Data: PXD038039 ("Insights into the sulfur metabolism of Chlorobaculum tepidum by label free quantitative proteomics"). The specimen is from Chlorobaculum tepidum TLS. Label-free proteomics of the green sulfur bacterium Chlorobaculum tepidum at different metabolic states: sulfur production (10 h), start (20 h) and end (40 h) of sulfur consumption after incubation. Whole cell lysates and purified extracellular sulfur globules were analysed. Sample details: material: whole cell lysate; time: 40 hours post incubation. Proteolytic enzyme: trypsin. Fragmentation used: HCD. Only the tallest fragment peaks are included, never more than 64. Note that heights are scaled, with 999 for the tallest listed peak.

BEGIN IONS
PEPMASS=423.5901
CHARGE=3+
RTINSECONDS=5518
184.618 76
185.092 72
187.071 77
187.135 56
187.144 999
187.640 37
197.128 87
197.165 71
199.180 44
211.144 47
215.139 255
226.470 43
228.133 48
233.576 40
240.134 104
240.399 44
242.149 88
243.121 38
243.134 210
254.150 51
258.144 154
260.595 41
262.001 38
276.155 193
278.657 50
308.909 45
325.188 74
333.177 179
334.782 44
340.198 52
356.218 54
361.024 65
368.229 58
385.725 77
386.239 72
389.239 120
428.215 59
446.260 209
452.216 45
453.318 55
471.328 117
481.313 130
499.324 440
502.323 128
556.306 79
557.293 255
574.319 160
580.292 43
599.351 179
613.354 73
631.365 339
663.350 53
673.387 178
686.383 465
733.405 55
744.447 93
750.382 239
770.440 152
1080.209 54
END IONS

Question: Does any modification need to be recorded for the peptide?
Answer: No, none.

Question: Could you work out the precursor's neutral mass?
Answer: The expression (m/z − 1.00728) × 3 evaluates to 1267.748 Da.

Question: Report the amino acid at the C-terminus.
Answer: Lysine (K)

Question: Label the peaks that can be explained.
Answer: 499.324 -> b5, 557.293 -> y5-NH3, 446.260 -> y4, 276.155 -> y2, 333.177 -> y3, 673.387 -> y6, 574.319 -> y5, 258.144 -> y2-H2O, 770.440 -> y7, 481.313 -> b5-H2O, 471.328 -> a5, 556.306 -> y5-H2O, 385.725 -> y7²⁺, 184.618 -> b4-H2O²⁺, 325.188 -> PVQ internal, 386.239 -> b4, 428.215 -> QLGE internal, 368.229 -> b4-H2O, 278.657 -> y5-H2O²⁺, 211.144 -> b2-NH3

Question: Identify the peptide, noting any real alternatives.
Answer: {"KVASIPVQLGEK": 0.99}

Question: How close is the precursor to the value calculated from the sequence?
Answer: Expected m/z 423.5906; deviation -1.2 ppm.

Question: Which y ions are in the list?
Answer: y2, y3, y4, y5, y6 and y7.